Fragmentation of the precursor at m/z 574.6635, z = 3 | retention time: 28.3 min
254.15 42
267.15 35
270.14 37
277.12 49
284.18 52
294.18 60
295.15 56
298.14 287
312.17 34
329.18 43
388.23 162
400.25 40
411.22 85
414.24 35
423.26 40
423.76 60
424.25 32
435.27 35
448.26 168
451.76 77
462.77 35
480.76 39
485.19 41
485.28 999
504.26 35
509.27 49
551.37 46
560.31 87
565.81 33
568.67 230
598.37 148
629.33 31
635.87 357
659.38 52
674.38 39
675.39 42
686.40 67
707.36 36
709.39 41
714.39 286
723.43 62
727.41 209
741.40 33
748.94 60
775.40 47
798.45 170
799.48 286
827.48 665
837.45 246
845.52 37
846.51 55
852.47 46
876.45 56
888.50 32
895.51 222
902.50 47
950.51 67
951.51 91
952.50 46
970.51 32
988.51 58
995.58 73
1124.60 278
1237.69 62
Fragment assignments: 388.23 (y4), 485.28 (y5), 598.37 (y6), 727.41 (y7), 798.45 (y8), 895.51 (y9), 448.26 (y9(2+)), 723.43 (y14(2+)), 277.12 (b2), 504.26 (b4), 714.39 (b6), 827.48 (b7), 414.24 (b7(2+)), 462.77 (b8(2+)), 995.58 (b9), 1124.60 (b10), 1237.69 (b11), 709.39 (y7-18), 686.40 (a6), 254.15 (internal PGV), 298.14 (internal PAE), 411.22 (internal IPAE)
Shortlist:
* FEARPLIPAELPGVGR (0.99)
Calculated monoisotopic mass: 1720.9624 Da | Cleavages seen: 9 of 15 | Organism: Myxococcus xanthus | Measured neutral mass: 1720.969 Da | Order not shown by the fragments: F1-E2, A3-R4, P5-L6, G13-R16

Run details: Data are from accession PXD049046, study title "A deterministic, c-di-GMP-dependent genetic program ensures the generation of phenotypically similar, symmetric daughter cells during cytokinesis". In terms of species, the sample is from Myxococcus xanthus. Cells with biotin 100 µM and cephalexin 35 µg/ml for 4 h; RIPA lysis, streptavidin bead enrichment, on-bead trypsin digest, C18 desalting; nanoLC C18 40 min gradient, Orbitrap Exploris 480, data-dependent acquisition. The sample: material: cells; treatment: biotin 100 µM and cephalexin 35 µg/ml; time: 4 h; medium: 1% CTT liquid medium; extract: streptavidin enrichment of biotinylated proteins, on-bead tryptic digest. Protein digestion was performed with trypsin. Instrument = Orbitrap Exploris 480; fragmentation = HCD.